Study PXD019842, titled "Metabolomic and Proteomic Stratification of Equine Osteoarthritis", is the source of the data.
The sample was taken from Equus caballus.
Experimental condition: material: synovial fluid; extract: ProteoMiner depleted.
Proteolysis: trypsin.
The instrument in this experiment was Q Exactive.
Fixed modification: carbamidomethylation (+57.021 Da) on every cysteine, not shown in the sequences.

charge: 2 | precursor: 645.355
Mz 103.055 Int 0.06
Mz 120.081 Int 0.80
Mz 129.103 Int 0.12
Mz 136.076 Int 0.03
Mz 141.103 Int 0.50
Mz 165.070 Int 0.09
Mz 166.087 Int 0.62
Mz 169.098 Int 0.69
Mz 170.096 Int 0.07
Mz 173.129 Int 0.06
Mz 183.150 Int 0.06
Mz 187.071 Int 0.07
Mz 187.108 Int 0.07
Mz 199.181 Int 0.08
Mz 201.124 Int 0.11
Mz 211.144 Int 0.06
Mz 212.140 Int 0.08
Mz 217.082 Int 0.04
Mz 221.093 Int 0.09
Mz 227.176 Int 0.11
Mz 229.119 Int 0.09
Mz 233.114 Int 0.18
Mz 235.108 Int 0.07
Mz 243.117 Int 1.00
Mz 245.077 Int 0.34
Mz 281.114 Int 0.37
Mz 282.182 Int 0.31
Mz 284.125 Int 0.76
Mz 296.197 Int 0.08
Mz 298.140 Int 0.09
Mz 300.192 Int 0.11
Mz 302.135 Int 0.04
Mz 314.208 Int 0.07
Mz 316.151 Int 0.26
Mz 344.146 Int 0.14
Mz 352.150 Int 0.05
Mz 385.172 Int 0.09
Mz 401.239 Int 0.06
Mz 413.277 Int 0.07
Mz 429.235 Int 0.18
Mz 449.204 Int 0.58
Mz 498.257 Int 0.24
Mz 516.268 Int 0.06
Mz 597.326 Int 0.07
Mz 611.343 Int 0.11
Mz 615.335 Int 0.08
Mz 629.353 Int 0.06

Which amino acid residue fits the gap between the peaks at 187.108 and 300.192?
The residue matching the gap of 113.084 is leucine or isoleucine (L/I), residue mass 113.084.

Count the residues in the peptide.
Peptide length = 12 residues.

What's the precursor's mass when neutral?
It is 1288.695 Da, since (m/z − 1.00728) × 2 gives that value.

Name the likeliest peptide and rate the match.
  VSLLSDLLPADF | 99%

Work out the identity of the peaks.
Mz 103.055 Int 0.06 n/a
Mz 120.081 Int 0.80 imm. F
Mz 129.103 Int 0.12 n/a
Mz 136.076 Int 0.03 n/a
Mz 141.103 Int 0.50 n/a
Mz 165.070 Int 0.09 n/a
Mz 166.087 Int 0.62 y1
Mz 169.098 Int 0.69 b2-H2O
Mz 170.096 Int 0.07 n/a
Mz 173.129 Int 0.06 internal-SL-CO
Mz 183.150 Int 0.06 internal-LP-CO
Mz 187.071 Int 0.07 internal-AD
Mz 187.108 Int 0.07 b2
Mz 199.181 Int 0.08 internal-LL-CO
Mz 201.124 Int 0.11 internal-SL
Mz 211.144 Int 0.06 internal-LP
Mz 212.140 Int 0.08 n/a
Mz 217.082 Int 0.04 n/a
Mz 221.093 Int 0.09 n/a
Mz 227.176 Int 0.11 internal-LL
Mz 229.119 Int 0.09 internal-DL
Mz 233.114 Int 0.18 n/a
Mz 235.108 Int 0.07 n/a
Mz 243.117 Int 1.00 n/a
Mz 245.077 Int 0.34 n/a
Mz 281.114 Int 0.37 y2
Mz 282.182 Int 0.31 b3-H2O
Mz 284.125 Int 0.76 internal-PAD
Mz 296.197 Int 0.08 internal-SLL-H2O
Mz 298.140 Int 0.09 internal-LSD-H2O
Mz 300.192 Int 0.11 b3
Mz 302.135 Int 0.04 n/a
Mz 314.208 Int 0.07 internal-SLL
Mz 316.151 Int 0.26 internal-LSD
Mz 344.146 Int 0.14 n/a
Mz 352.150 Int 0.05 y3
Mz 385.172 Int 0.09 n/a
Mz 401.239 Int 0.06 internal-SLLS
Mz 413.277 Int 0.07 b4
Mz 429.235 Int 0.18 internal-LLSD
Mz 449.204 Int 0.58 y4
Mz 498.257 Int 0.24 n/a
Mz 516.268 Int 0.06 n/a
Mz 597.326 Int 0.07 b6-H2O
Mz 611.343 Int 0.11 n/a
Mz 615.335 Int 0.08 b6
Mz 629.353 Int 0.06 n/a

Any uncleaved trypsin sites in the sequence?
Zero.

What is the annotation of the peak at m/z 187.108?
That peak, m/z 187.108, is b2: the first 2 residues (VS), charge 1+.